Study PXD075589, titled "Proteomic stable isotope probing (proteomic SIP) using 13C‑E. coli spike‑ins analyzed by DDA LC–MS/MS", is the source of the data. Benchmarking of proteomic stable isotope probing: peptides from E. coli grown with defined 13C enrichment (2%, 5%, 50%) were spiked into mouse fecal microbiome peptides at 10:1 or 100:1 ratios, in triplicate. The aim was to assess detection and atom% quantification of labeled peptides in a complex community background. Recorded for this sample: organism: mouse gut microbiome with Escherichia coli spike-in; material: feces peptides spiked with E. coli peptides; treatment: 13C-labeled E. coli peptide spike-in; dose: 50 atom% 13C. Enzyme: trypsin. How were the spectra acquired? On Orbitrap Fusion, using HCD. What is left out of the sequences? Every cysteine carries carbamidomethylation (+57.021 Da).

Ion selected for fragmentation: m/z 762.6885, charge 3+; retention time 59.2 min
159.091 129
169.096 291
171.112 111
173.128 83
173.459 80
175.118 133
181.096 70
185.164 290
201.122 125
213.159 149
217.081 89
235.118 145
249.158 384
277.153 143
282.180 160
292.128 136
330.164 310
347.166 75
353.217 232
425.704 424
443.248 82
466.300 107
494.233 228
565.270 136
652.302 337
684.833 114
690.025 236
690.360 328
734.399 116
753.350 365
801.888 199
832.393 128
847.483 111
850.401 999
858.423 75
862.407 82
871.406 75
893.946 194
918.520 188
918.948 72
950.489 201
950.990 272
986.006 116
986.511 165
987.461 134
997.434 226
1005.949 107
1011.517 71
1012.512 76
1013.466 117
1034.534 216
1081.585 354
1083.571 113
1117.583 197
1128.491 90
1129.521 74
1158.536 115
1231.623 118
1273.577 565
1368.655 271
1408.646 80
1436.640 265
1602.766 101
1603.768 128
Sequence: YLWEAHASSLDYPTSAFGDR (0.99)
Molecular formula: C104H144N26O33
Bond coverage: 11 of 19
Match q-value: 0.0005
Order taken from the database: Y1-L2, W3-A7, S8-L10, G18-D19
Fragment ions:
159.091 129 W immonium
169.096 291 n/a
171.112 111 n/a
173.128 83 n/a
173.459 80 n/a
175.118 133 y1
181.096 70 n/a
185.164 290 n/a
201.122 125 n/a
213.159 149 n/a
217.081 89 n/a
235.118 145 n/a
249.158 384 a2
277.153 143 b2
282.180 160 n/a
292.128 136 n/a
330.164 310 n/a
347.166 75 y3
353.217 232 n/a
425.704 424 y8^2
443.248 82 n/a
466.300 107 n/a
494.233 228 y4
565.270 136 y5
652.302 337 y6
684.833 114 n/a
690.025 236 n/a
690.360 328 n/a
734.399 116 n/a
753.350 365 y7
801.888 199 n/a
832.393 128 y8-H2O
847.483 111 n/a
850.401 999 y8
858.423 75 n/a
862.407 82 n/a
871.406 75 b7
893.946 194 n/a
918.520 188 n/a
918.948 72 n/a
950.489 201 n/a
950.990 272 n/a
986.006 116 n/a
986.511 165 n/a
987.461 134 n/a
997.434 226 n/a
1005.949 107 n/a
1011.517 71 n/a
1012.512 76 n/a
1013.466 117 y9
1034.534 216 n/a
1081.585 354 n/a
1083.571 113 n/a
1117.583 197 n/a
1128.491 90 y10
1129.521 74 n/a
1158.536 115 n/a
1231.623 118 n/a
1273.577 565 b11
1368.655 271 n/a
1408.646 80 a12
1436.640 265 b12
1602.766 101 n/a
1603.768 128 n/a